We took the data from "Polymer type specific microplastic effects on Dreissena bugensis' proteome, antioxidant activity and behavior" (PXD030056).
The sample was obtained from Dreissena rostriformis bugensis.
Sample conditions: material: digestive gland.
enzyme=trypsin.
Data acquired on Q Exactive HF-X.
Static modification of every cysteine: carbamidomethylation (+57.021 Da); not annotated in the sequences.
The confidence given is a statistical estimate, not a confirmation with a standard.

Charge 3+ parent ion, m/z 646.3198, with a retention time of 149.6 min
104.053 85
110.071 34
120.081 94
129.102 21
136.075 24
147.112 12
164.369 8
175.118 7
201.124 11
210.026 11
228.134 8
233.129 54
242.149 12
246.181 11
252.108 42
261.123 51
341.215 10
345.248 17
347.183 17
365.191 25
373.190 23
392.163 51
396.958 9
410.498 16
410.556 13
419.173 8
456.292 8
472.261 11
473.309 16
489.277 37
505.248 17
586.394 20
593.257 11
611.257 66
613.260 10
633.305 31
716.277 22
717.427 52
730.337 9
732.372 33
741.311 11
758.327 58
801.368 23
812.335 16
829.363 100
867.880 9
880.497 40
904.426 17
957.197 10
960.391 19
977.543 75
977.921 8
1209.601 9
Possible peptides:
  HNIMDFAMPYMIQVVK, probability 99%
Error: -1.7 ppm
Matched intensity: 86%
Cleavages seen: 13 of 15
Protein match: Clathrin heavy chain (DPMN_010657, A0A9D4N2J7)
Protein positions: 891-906
Measured neutral mass: 1935.938 Da
Ion assignments: 147.11: y1; 246.18: y2; 345.25: y3; 473.31: y4; 586.39: y5; 717.43: y6; 880.50: y7; 977.54: y8; 489.28: y8^2; 252.11: b2; 365.19: b3; 611.26: b5; 758.33: b6; 829.36: b7; 960.39: b8; 129.10: y1-18; 347.18: b3-18; 593.26: b5-18; 741.31: b6-17; 812.34: b7-17; 801.37: a7; 228.13: internal-NI; 233.13: internal-PY-28; 242.15: internal-IQ; 261.12: internal-PY; 341.22: internal-IQV; 373.19: internal-MIQ; 392.16: internal-MPY; 505.25: internal-PYMI; 633.31: internal-PYMIQ; 732.37: internal-PYMIQV; 104.05: imm. M; 110.07: imm. H; 120.08: imm. F; 136.08: imm. Y